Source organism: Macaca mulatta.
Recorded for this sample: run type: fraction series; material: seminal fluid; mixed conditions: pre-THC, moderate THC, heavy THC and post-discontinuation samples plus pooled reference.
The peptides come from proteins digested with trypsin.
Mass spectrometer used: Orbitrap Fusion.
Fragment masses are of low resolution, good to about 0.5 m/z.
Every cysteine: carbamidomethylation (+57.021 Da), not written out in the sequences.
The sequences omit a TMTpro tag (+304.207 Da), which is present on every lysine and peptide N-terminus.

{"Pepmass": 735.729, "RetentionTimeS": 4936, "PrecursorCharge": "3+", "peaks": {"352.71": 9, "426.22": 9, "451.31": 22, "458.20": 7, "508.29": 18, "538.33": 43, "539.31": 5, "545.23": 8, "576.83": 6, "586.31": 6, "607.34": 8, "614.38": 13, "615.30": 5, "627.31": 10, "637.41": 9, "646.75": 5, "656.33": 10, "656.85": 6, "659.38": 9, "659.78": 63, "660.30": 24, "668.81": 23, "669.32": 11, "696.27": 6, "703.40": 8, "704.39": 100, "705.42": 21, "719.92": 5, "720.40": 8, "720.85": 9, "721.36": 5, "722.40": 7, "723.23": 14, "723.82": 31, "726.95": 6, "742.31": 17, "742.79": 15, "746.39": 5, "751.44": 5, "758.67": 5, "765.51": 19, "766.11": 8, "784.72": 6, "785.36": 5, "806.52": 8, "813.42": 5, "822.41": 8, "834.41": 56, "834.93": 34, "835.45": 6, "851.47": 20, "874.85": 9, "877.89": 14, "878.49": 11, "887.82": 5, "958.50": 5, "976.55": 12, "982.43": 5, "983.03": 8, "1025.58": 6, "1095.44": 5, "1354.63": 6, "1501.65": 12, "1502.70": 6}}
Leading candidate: DGFVQDEGTTFPVGK (confident)
Modifications: only the fixed ones
Elemental formula: C87[13C]14H155N19[15N]4O31
Calculated monoisotopic mass: 2204.1610 Da
Matched intensity: 43%
Backbone bonds with an ion: 9 of 14
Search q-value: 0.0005
Precursor neutral mass: 2204.165 Da
Order not shown by the fragments: D1-V4, Q5-E7
Marked peaks: [(352.71, "y4++"), (426.22, "y5++ or b5++"), (451.31, "y1"), (508.29, "y2"), (576.83, "b8++"), (607.34, "y3"), (627.31, "b9++"), (668.81, "b10-H2O++ or y10-H2O++"), (704.39, "y4"), (705.42, "y4 iso1"), (723.23, "b4"), (742.31, "y11++ or b11-H2O++"), (751.44, "b11++"), (834.41, "b5-NH3 or y5-NH3"), (851.47, "y5"), (877.89, "b14++"), (1095.44, "b7"), (1501.65, "b11"), (1502.70, "b11 iso1")]